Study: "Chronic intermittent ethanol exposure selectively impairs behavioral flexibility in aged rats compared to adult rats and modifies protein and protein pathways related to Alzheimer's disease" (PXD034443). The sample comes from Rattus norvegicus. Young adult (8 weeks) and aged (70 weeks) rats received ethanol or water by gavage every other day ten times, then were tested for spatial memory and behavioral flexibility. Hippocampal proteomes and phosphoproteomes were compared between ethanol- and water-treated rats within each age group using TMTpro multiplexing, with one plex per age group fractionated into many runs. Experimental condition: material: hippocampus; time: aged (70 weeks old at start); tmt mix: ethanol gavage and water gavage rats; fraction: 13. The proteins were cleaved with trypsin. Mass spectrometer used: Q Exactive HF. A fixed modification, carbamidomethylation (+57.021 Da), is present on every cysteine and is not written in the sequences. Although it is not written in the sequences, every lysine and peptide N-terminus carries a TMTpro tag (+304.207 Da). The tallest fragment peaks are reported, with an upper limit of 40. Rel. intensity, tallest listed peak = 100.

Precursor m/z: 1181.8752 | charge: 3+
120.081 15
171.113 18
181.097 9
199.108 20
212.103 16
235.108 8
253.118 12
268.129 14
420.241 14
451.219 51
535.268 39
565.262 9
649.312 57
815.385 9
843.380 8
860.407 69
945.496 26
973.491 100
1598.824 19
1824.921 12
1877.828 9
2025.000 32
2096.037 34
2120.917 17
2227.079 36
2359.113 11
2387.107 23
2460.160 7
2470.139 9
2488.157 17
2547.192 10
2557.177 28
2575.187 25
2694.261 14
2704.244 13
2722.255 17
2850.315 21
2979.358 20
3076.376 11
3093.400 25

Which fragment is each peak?
253.118 = y2+ +SF | 451.219 = y4+ +PT | 565.262 = y5+ +N | 420.241 = b1+ +D | 535.268 = b2+ +D | 649.312 = b3+ +N | 860.407 = b5+ +PN | 973.491 = b6+ +L | 1598.824 = b11+ | 1824.921 = b13+ +PE | 2025.000 = b15+ +AE | 2096.037 = b16+ +A | 2227.079 = b17+ +M | 2387.107 = b18+ +C | 2488.157 = b19+ +T | 2575.187 = b20+ +S | 2722.255 = b21+ +F | 2850.315 = b22+ +Q | 2979.358 = b23+ +E | 3093.400 = b24+ +N | 235.108 = y2-H2O+ | 843.380 = b5-NH3+ | 2470.139 = b19-H2O+ | 2557.177 = b20-H2O+ | 2704.244 = b21-H2O+ | 3076.376 = b24-NH3+ | 945.496 = a6+ | 2359.113 = a18+ | 2460.160 = a19+ | 2547.192 = a20+ | 2694.261 = a21+ | 171.113 = internal PT-CO | 181.097 = internal PT-H2O | 199.108 = internal PT | 212.103 = internal NP | 120.081 = F immonium

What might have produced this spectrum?
DDNPNLPPFQRPEAEAMCTSFQENPTSF
Probability correct: 0.99

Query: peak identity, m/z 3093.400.
The identity of the m/z 3093.400 peak is b24+: the first 24 residues (DDNPNLPPFQRPEAEAMCTSFQEN), charge 1+.